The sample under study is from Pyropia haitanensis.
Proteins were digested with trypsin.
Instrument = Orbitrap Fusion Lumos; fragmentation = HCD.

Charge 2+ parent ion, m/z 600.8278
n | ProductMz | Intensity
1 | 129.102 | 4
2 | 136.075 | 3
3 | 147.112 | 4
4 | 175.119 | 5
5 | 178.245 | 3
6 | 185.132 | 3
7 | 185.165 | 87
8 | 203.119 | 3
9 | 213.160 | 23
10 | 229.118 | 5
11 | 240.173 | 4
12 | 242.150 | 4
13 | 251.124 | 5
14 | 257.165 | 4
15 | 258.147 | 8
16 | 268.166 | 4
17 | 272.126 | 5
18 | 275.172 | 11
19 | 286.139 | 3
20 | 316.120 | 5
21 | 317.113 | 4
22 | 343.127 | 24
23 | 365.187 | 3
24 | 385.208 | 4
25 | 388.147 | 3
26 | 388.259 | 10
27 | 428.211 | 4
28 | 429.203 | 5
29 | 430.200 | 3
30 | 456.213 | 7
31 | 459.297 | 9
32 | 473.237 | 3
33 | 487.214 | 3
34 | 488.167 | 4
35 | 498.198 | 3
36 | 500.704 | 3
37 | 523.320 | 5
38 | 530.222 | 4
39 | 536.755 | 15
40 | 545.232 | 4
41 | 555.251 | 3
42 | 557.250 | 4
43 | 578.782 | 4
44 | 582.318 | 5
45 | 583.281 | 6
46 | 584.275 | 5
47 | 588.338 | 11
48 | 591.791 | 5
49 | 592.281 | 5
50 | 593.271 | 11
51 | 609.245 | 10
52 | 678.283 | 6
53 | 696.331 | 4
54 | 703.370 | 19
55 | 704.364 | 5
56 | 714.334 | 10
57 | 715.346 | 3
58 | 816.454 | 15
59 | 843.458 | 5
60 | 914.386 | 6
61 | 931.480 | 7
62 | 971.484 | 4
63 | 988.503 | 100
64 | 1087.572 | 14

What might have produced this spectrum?
LVGDIDEAIQK, probability 99%

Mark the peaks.
y1-H2O at 129.102, y1 at 147.112, int. AI at 185.132, a2 at 185.165, b2 at 213.160, int. DI at 229.118, int. IQ at 242.150, y2-H2O at 257.165, y2-NH3 at 258.147, int. VGD at 272.126, y2 at 275.172, b4 at 385.208, y3 at 388.259, int. IDEA at 429.203, y4 at 459.297, y5 at 588.338, y6 at 703.370, y7 at 816.454, y8 at 931.480, y9-NH3 at 971.484, y9 at 988.503, y10 at 1087.572